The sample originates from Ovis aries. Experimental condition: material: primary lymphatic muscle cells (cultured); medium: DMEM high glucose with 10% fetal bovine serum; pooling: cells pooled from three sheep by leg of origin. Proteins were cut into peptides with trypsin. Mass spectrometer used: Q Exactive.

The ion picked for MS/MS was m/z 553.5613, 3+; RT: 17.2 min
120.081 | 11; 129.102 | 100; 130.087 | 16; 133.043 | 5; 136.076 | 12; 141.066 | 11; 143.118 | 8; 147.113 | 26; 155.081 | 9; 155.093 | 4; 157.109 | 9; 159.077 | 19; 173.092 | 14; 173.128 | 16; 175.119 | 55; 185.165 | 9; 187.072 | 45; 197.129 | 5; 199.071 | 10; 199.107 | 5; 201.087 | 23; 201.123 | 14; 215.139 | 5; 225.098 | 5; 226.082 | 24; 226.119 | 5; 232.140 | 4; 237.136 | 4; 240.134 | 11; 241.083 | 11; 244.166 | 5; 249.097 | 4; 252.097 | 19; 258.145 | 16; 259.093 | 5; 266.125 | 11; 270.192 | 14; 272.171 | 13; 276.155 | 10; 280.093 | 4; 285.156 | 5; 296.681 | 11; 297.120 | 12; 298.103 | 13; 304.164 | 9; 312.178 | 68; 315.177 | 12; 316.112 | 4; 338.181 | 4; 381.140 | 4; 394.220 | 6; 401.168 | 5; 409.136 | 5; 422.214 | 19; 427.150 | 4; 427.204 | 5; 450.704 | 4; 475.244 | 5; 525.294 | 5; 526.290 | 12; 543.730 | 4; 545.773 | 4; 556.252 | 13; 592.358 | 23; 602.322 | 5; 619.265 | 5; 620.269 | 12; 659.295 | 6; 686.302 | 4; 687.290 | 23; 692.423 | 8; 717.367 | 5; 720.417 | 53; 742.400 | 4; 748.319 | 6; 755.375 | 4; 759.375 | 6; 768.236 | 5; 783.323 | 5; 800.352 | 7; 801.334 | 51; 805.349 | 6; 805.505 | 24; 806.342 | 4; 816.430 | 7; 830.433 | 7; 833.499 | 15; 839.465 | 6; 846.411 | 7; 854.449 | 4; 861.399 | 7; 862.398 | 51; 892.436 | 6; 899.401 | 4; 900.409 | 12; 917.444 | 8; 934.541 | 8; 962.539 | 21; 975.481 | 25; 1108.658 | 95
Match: ENAEEGEVNMEN[Deamidated]HR (secure, 99%)
Modified residues: deamidation on N12
Elemental formula: C64H99N21O29S
Precursor mass error: -1.1 ppm
Cleavages seen: 8 of 13
Neutral mass: 1657.662 Da
Residues whose order the peaks leave open: E1-E5, G6-E7
Explained peaks:
y1-H2O: 157.11
y1: 175.12
b2-H2O: 226.08
b3-H2O: 297.12
b3-NH3: 298.10
y2: 312.18
int. EEG: 316.11
y6²⁺: 401.17
b4-NH3: 427.15
y3: 427.20
y7²⁺: 450.70
y9²⁺: 543.73
y4: 556.25
y5: 687.29
y6-H2O: 783.32
y6: 801.33
y7: 900.41